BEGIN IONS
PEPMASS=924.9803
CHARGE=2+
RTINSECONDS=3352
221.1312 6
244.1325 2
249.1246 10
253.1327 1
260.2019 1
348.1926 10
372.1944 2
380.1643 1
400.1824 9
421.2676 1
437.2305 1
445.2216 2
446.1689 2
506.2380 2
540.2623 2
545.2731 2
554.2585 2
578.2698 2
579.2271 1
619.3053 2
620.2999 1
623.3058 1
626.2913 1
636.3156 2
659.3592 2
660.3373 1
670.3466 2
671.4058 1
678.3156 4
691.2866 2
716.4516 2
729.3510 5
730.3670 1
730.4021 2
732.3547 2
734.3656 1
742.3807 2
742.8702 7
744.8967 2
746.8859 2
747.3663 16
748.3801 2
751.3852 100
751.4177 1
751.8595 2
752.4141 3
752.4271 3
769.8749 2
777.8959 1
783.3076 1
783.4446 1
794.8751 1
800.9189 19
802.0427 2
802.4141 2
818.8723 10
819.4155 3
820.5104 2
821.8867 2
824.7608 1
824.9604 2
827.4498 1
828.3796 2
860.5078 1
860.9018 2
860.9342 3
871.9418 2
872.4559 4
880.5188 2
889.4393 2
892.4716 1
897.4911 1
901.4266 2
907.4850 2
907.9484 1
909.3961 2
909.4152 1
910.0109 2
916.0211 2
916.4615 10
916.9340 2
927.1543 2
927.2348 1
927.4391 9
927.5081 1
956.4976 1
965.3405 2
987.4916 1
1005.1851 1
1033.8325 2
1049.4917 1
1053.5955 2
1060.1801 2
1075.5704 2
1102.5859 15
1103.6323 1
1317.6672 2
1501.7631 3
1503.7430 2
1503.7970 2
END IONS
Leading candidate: TFVPSSQPGQFTLGNIK(+27.99)
Posterior probability: 0.30
Also possible: TFVPSSQPGQFT(+27.99)LGNIK (0.05)
The site of the modification is ambiguous.
Observed mass: 1847.946 Da
Peaks accounted for (best match):
  221.1312 a2+
  249.1246 b2+
  348.1926 b3+
  400.1824 PSSQ internal
  554.2585 PSSQPG internal
  619.3053 b6+
  729.3510 b7-H2O+
  742.3807 y14-H2O++
  742.8702 y14-NH3++
  747.3663 b7+
  751.3852 y14++
  800.9189 y15++
  901.4266 b9+
  916.4615 precursor-NH3++
  1102.5859 y10+
  1317.6672 y12+
  1501.7631 y14+

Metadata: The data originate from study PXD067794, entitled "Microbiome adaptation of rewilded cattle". Sample source (organism): Bos taurus. Sample conditions: material: feces; setting: rewilded free-ranging herd, forest and coastal foraging; extract: microbial cell protein, in-gel tryptic digest. Digested with trypsin. Recorded on timsTOF Pro.